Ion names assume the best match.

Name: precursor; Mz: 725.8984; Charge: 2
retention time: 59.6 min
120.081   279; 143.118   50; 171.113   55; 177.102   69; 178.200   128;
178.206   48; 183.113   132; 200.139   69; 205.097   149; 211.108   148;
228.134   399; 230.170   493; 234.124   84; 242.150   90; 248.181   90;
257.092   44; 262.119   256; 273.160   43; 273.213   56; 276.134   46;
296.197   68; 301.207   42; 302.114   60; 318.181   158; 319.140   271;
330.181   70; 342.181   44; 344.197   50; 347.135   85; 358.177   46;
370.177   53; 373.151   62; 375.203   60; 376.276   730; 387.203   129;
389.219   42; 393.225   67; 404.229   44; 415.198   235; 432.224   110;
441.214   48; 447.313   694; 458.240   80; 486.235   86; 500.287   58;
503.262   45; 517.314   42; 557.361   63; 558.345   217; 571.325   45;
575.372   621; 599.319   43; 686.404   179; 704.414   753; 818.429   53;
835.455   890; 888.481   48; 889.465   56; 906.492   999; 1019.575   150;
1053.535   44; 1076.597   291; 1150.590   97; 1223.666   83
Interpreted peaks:
ion	m/z
y1	376.276
y2	447.313
y3	575.372
y4	704.414
y5	835.455
y6	906.492
y7	1019.575
y8	1076.597
y9	1223.666
b2	228.134
b3	375.203
b4	432.224
y3-H2O	557.361
y3-NH3	558.345
y4-H2O	686.404
y5-NH3	818.429
y6-H2O	888.481
y6-NH3	889.465
b2-NH3	211.108
b3-NH3	358.177
b4-NH3	415.198
b6-NH3	599.319
a2	200.139
a4	404.229
GL-CO internal	143.118
GL internal	171.113
FG-CO internal	177.102
FG internal	205.097
NF-CO internal	234.124
GLA internal	242.150
NF internal	262.119
FGL internal	318.181
NFG internal	319.140
FGLA internal	389.219
imm F	120.081
whole tag	230.170
Peptide call: LNFGLAMEQAK[TMT6plex]
Probability correct: 99%
Alternative assignments: none close
Modifications: a TMT 6/10/11-plex tag on K11; Intensity explained: 83%; Bonds covered: 9 of 10; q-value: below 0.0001; Protein: Triokinase/FMN cyclase (Tkfc, Q8VC30); Residues: 116-126; Protein's organism: Mus musculus

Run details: The material is from Mus musculus. Sample details: run type: fraction series; material: liver; genotype: Hlcs floxed; time: 24 h fasted; tmt mix: eGFP-injected control and iCre-injected Hlcs liver knockout; fraction: 3. The protease used was trypsin. How were the spectra acquired? On Orbitrap Fusion Lumos, using HCD.